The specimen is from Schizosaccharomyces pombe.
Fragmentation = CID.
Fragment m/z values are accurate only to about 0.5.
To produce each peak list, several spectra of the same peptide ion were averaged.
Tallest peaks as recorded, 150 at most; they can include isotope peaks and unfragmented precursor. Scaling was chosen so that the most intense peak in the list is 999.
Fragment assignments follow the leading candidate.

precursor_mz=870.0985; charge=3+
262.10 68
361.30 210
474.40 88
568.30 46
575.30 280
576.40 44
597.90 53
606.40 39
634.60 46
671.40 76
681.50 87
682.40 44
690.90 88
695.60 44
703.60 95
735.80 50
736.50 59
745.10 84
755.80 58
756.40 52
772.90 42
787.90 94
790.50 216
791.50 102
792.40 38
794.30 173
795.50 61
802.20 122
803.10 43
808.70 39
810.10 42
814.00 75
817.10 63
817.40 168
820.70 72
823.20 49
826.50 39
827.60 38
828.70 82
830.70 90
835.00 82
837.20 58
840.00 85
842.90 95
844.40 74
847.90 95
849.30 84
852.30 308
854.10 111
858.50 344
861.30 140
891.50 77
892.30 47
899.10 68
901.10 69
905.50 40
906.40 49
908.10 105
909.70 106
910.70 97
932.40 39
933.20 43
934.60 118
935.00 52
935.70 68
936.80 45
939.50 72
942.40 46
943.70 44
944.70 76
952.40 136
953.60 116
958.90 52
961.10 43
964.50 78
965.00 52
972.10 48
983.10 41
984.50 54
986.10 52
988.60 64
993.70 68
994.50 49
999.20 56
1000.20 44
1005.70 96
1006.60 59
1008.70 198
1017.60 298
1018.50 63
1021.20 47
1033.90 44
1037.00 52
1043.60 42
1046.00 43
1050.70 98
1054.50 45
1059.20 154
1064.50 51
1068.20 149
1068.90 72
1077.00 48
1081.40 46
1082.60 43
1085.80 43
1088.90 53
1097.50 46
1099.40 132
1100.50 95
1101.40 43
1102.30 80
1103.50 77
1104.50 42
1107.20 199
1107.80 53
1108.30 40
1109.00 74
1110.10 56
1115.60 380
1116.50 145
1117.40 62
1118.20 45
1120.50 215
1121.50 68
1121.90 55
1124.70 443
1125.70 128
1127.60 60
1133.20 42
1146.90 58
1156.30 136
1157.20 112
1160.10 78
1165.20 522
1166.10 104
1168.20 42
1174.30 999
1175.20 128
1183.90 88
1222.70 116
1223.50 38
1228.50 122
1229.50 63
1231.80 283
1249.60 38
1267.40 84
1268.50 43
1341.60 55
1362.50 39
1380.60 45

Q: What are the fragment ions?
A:
y2+ +DK: 262.10
y3+ +V: 361.30
y4+ +L: 474.40
y5+ +T: 575.30
y6+ +Q: 703.60
y7+ +S: 790.50
y8+ +T: 891.50
y9+ +N: 1005.70
y10+ +D: 1120.50
y11+ +M(+15.99): 1267.40
y12+ +L: 1380.60
y12++: 690.90
y16++: 908.10
b5+: 568.30
b6+ +I: 681.50
b7+ +L: 794.30
b9+ +SA: 952.40
b10+ +F: 1099.40
b11+ +E: 1228.50
b12+ +L: 1341.60
b13++ +M(+15.99): 745.10
b14++ +D: 802.20
b18++: 1017.60
b19++ +T: 1068.20
b20++ +L: 1124.70
b21++ +V: 1174.30
b22++ +D: 1231.80
b19-H2O++: 1059.20
b20-H2O++: 1115.60
b21-H2O++: 1165.20
b22-H2O++: 1222.70
y5+ isotope: 576.40
b6+ isotope: 682.40
y7+ isotope: 791.50
y9+ isotope: 1006.60
b10+ isotope: 1100.50
y10+ isotope: 1121.50
b11+ isotope: 1229.50
y11+ isotope: 1268.50

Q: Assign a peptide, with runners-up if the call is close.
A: SHLTEILSAFELM(+15.99)DNTSQTLVDK - 0.99

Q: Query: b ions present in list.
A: b5, b6, b7, b9, b10, b11, b12, b13, b14, b18, b19, b20, b21 and b22.

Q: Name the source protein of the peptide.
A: Putative D-lactate dehydrogenase C713.03, mitochondrial (SPBC713.03, Q9C1X2), residues 298 to 320.